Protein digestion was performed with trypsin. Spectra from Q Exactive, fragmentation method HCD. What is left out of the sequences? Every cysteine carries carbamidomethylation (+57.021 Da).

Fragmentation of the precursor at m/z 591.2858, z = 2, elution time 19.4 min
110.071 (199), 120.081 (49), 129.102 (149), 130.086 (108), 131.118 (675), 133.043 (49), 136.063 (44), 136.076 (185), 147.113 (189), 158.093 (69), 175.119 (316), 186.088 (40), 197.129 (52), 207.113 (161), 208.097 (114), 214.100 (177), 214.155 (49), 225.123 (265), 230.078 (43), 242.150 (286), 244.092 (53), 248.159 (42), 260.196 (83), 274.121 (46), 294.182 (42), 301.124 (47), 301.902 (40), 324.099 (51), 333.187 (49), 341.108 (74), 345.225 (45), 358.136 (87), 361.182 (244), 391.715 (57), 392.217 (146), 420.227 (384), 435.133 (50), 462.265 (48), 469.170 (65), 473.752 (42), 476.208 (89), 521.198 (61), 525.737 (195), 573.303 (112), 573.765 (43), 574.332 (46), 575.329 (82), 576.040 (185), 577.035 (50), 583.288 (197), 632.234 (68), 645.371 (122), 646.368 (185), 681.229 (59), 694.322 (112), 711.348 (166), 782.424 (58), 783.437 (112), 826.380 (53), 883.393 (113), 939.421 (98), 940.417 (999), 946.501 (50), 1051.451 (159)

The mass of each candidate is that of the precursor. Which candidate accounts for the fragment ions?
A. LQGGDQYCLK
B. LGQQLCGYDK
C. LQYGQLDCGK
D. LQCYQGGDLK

A, peptide LQGGDQYCLK.

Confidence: very strong
Interpreted peaks: 940.417 = y8, 420.227 = y3, 242.150 = b2, 225.123 = b2-NH3, 583.288 = y4, 525.737 = y9-H2O++, 147.113 = y1, 136.076 = imm Y, 711.348 = y5, 1051.451 = y9-NH3, 129.102 = y1-H2O, 883.393 = y7, 694.322 = y5-NH3, 130.086 = y1-NH3, 358.136 = QGGD internal, 260.196 = y2, 158.093 = QG-CO internal, 826.380 = y6, 244.092 = DQ internal, 324.099 = YC internal, 214.155 = a2, 133.043 = imm C(cam), 274.121 = CL internal, 230.078 = GGD internal, 186.088 = QG internal